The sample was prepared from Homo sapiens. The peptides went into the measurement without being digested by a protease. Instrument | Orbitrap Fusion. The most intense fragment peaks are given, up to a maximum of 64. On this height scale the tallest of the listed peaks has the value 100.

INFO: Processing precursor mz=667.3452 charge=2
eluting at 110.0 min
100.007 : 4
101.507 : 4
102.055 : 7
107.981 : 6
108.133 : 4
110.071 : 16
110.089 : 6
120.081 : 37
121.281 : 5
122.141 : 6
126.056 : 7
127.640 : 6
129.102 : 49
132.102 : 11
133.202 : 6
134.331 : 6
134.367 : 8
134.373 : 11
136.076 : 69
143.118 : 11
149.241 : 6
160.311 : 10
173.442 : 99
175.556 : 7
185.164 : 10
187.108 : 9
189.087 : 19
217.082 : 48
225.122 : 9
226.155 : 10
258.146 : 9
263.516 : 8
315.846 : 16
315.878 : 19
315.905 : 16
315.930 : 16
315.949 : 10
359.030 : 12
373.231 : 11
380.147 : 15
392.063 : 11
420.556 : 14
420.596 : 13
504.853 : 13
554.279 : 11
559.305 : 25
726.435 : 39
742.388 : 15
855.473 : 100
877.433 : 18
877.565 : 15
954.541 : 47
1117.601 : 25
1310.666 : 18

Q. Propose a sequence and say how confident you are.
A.
* SEYVEKFYRI (confidence 0.99)

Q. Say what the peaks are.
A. 132.102 (y1) | 726.435 (y5) | 855.473 (y6) | 954.541 (y7) | 1117.601 (y8) | 559.305 (y8 2+) | 217.082 (b2) | 380.147 (b3) | 189.087 (a2) | 258.146 (int. EK) | 102.055 (imm E) | 120.081 (imm F) | 136.076 (imm Y)

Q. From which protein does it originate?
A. DNA repair protein RAD50 (RAD50, Q92878), residues 1280 to 1289.